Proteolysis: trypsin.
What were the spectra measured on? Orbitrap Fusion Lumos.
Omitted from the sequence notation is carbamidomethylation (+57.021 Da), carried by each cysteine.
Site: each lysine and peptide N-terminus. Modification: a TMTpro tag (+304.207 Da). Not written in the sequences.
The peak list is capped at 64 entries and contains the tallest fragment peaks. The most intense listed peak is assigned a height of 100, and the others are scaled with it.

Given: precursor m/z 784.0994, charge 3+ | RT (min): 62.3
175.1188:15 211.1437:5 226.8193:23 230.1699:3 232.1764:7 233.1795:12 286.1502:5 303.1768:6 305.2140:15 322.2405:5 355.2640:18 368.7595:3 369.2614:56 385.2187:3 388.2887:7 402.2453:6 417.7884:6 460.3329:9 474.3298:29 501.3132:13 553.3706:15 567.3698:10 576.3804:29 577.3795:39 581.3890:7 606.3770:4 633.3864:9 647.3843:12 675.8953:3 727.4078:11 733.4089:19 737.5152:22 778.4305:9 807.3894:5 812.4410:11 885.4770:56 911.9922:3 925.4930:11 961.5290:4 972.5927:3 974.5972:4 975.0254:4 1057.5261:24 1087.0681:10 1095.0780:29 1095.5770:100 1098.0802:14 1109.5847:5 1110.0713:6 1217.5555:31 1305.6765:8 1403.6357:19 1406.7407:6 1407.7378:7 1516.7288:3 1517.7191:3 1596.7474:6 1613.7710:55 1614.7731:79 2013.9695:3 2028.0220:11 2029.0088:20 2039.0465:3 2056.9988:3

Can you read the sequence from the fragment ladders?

The precursor's neutral mass is 2349.276 Da, given m/z 784.0994 and charge 3+.

y ladder (C-terminus first), start = water + proton (19.018):
y1 175.1188: +156.1010 = R
y2 303.1768: +128.0580 = Q
y3 402.2453: +99.0685 = V
y4 501.3132: +99.0679 = V
y6 727.4078: +226.0946 = a gap (could be E + P, in either order)
y8 885.4770: +158.0692 = a gap (could be A + S, or G + T, in either order)
y10 1057.5261: +172.0491 = a gap (could be D + G, in either order)
y11 1217.5555: +160.0294 = C(+57.02)
y12 1403.6357: +186.0802 = W
y13 1516.7288: +113.0931 = L/I
y14 1613.7710: +97.0422 = P
The whole peptide (MH+) lies 736.51 above the last y ion, matching K(+304.21) with the terminal +304.21

That gives KPLWC(172.0491 Da)(158.0692 Da)(226.0946 Da)VVQR; these steps do not settle the rest. L is written for L/I.

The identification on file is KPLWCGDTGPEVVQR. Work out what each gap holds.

Gap 172.0491 -> GD (172.048)
Gap 158.0692 -> TG (158.069)
Gap 226.0946 -> PE (226.095)
The peptide's calculated mass is 2349.276 Da.

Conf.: 99%
Marked peaks: 175.1188 [y1], 211.1437 [internal PL], 286.1502 [y2-NH3], 303.1768 [y2], 305.2140 [whole tag], 369.2614 [b1 2+], 385.2187 [y3-NH3], 402.2453 [y3], 417.7884 [b2 2+], 474.3298 [b3 2+], 501.3132 [y4], 567.3698 [b4 2+], 647.3843 [b5 2+], 675.8953 [b6 2+], 727.4078 [y6], 733.4089 [b7 2+], 737.5152 [b1], 807.3894 [y14 2+], 812.4410 [b9 2+], 885.4770 [y8], 925.4930 [b11 2+], 975.0254 [b12 2+], 1057.5261 [y10], 1217.5555 [y11], 1403.6357 [y12], 1516.7288 [y13], 1517.7191 [y13 iso1], 1596.7474 [y14-NH3], 1613.7710 [y14], 1614.7731 [y14 iso1]